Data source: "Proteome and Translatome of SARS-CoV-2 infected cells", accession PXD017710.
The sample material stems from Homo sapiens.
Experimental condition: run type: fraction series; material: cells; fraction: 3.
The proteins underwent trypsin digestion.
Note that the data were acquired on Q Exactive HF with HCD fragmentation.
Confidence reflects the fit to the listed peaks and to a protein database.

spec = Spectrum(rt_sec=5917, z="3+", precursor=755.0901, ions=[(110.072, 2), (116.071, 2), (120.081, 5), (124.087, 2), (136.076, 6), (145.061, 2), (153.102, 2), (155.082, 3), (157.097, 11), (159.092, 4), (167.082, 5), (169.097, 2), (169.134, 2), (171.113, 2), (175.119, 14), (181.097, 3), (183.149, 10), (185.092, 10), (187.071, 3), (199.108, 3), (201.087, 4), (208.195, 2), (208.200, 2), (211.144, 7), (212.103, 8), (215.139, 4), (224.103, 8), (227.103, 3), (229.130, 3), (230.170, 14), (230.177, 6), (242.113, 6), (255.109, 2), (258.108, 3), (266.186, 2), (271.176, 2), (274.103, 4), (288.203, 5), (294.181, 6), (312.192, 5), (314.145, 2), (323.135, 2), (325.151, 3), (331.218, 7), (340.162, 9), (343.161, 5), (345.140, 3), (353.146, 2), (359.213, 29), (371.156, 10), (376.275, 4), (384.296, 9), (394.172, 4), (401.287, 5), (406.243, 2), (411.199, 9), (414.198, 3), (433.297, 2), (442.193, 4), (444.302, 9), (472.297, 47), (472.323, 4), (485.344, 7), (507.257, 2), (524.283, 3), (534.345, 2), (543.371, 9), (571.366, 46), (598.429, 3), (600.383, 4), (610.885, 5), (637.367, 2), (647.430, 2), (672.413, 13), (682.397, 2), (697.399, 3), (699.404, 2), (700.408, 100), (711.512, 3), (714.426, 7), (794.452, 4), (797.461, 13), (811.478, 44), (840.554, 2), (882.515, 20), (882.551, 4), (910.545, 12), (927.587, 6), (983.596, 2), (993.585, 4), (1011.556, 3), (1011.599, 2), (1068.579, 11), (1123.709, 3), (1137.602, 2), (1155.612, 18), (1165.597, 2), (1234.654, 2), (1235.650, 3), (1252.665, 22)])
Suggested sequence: (+229.16)-ELVEPLTPSGEAPNQALLR, 99%
Modified residues: a TMT 6/10/11-plex tag on the N-terminus
Formula: C97[13C]4H168N25[15N]O32
Mass error: +2.7 ppm
Share of listed intensity explained: 85%
Backbone bonds with an ion: 18 of 18
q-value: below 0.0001
Organism: Homo sapiens
Measured neutral mass: 2262.248 Da
Order not shown by the fragments: none
Assignments: int SG 145.061, int PS-CO 157.097, int PS-H2O 167.082, int AP 169.097, int TP-CO 171.113, y1 175.119, int TP-H2O 181.097, int PL-CO 183.149, int PS 185.092, int GE 187.071, int TP 199.108, int EA 201.087, int PL 211.144, int PN 212.103, int LT 215.139, int PSG-H2O 224.103, int EP 227.103, whole tag 230.170, int PSG 242.113, int GEA 258.108, y2-NH3 271.176, int SGE 274.103, y2 288.203, int PLT-H2O 294.181, int PLT 312.192, int NQA 314.145, a1 331.218, int PNQ 340.162, int TPSG 343.161, int SGEA 345.140, b1 359.213, int PSGE 371.156, y3 401.287, y7++ 406.243, int APNQ 411.199, int PSGEA 442.193, a2 444.302, b2 472.297, y4 472.323, int PNQAL 524.283, a3 543.371, b3 571.366, y5 600.383, int PNQALL 637.367, a4 672.413, b4-H2O 682.397, y6-NH3 697.399, b4 700.408, y6 714.426, y7-NH3 794.452, b5 797.461, y7 811.478, y8 882.515, a6 882.551, b6 910.545, a7 983.596, b7-H2O 993.585, y9 1011.556, b7 1011.599, y10 1068.579, y11-H2O 1137.602, y11 1155.612, y12-H2O 1234.654, y12-H2O isotope 1235.650, y12 1252.665